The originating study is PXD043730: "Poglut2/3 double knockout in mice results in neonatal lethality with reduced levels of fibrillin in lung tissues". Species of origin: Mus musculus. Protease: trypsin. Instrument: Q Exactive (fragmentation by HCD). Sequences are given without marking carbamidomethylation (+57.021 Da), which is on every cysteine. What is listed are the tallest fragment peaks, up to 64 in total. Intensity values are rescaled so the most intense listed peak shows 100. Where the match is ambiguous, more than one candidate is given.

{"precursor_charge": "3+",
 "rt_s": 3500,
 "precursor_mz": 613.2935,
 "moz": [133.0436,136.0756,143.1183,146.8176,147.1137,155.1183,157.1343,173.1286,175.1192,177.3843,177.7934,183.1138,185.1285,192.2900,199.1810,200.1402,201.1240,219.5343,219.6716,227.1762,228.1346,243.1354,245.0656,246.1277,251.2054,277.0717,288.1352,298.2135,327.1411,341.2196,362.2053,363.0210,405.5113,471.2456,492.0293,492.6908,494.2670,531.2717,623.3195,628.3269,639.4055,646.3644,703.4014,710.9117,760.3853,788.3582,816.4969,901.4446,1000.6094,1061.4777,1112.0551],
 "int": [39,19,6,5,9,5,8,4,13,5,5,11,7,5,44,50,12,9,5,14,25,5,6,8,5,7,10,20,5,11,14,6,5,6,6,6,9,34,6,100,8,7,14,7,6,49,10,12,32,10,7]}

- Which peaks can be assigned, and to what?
  y1: 175.12
y5: 531.27
y6: 628.33
y7: 788.36
y8: 901.44
y9: 1061.48
b2: 228.13
b3: 341.22
b6: 646.36
b7-NH3: 760.39
a2: 200.14
immonium C(cam): 133.04

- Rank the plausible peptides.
  NLIGTFMCICPPGMAR [very strong, 99%]
Apparently also in the isolation window: LIALLEVLSQK (2+), giving y1 147.11, b2 227.18, b3 298.21, y3 362.21, y6 703.40, y9 1000.61